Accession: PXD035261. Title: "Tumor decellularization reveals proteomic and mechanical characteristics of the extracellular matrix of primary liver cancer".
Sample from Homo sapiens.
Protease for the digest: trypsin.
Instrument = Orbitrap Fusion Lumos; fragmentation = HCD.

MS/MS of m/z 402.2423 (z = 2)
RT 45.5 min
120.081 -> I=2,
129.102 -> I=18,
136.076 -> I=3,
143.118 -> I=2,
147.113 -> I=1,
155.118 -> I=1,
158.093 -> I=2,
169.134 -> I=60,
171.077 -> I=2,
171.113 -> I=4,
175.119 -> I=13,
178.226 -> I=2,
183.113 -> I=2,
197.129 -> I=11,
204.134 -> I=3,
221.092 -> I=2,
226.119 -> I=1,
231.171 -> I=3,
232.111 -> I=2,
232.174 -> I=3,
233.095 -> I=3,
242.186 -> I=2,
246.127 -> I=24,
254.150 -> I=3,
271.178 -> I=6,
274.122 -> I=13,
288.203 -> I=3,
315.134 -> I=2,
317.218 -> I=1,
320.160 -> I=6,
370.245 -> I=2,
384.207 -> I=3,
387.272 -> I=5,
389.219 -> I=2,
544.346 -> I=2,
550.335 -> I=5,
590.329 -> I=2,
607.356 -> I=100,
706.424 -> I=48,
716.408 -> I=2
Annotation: 175.119 y1, 288.203 y2, 387.272 y3, 550.335 y4, 607.356 y5, 706.424 y6, 197.129 b2, 254.150 b3, 158.093 y1-17, 271.178 y2-17, 370.245 y3-17, 590.329 y5-17, 169.134 a2, 221.092 int. GY, 320.160 int. VGY, 136.076 immonium Y
Top hit: PVGYVLR
How sure: secure
Modifications: none | Backbone bonds with an ion: 6 of 6 | Species: Homo sapiens | Cleavage: one end was not made by the enzyme | Order not shown by the fragments: none